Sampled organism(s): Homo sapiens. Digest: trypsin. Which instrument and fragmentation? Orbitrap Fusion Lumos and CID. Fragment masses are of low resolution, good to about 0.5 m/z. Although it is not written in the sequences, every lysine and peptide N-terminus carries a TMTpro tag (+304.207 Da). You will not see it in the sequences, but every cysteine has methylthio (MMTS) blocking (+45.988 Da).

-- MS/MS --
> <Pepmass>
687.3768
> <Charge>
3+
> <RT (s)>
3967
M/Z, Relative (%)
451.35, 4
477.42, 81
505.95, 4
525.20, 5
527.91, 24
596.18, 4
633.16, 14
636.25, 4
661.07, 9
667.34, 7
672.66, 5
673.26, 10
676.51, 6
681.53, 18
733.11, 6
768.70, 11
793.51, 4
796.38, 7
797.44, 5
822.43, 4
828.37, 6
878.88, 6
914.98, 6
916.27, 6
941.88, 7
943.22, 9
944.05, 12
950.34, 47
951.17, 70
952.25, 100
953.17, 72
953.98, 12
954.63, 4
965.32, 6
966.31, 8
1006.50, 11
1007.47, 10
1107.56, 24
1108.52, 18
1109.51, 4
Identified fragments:
525.20 → y5
596.18 → y6 +A
796.38 → y8 +SL
1006.50 → y10 +PL
1107.56 → y11 +T
477.42 → b3++ +TKD
527.91 → b4++ +T
633.16 → b6++ +PL
676.51 → b7++ +S
733.11 → b8++ +L
768.70 → b9++ +A
914.98 → b12++ +CSG
681.53 → precursor-H2O+++
1108.52 → y11 iso1
Match: TKDTPLSLACSGGR - confident, 99%
Chemical formula: C74[13C]14H152N20[15N]4O27S2
Calculated monoisotopic mass: 2059.1051 Da
Precursor error: +1.7 ppm
Bonds covered: 7 of 13
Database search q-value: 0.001
Measured neutral mass: 2059.109 Da